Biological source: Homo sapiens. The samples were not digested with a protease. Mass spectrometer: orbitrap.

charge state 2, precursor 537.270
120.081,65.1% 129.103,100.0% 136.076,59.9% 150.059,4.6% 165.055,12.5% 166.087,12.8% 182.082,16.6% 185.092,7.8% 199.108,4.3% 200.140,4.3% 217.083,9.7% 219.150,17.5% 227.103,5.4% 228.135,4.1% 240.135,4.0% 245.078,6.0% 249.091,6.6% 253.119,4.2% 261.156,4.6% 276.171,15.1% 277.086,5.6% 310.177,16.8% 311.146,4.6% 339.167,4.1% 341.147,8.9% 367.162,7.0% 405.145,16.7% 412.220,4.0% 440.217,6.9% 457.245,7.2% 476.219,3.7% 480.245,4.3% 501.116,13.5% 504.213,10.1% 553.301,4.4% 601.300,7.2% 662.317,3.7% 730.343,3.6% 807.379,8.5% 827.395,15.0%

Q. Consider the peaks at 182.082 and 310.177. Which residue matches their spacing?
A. It works out to 128.095, which fits lysine (K) (residue mass 128.095).

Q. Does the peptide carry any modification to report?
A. Yes, oxidation on M1.

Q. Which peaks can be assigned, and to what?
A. F immonium (120.081) | Y immonium (136.076) | y1 (182.082) | int. QV-28 (200.140) | int. QV (228.135) | a2 (249.091) | int. FK (276.171) | b2 (277.086) | y2 (310.177) | b3-64 (341.147) | b3 (405.145) | y3-17 (440.217) | y3 (457.245) | a4 (476.219) | b4 (504.213) | y4-17 (553.301)

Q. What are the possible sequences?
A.
1. M[+15.9949]EQVIFKY | 99%

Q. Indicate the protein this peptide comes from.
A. Actin-related protein 3 (ACTR3, P61158), residues 93 to 100.

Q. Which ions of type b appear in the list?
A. b2, b3 and b4.

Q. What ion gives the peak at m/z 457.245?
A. Peak at m/z 457.245, assigned y3: the last 3 residues (FKY), charge 1+.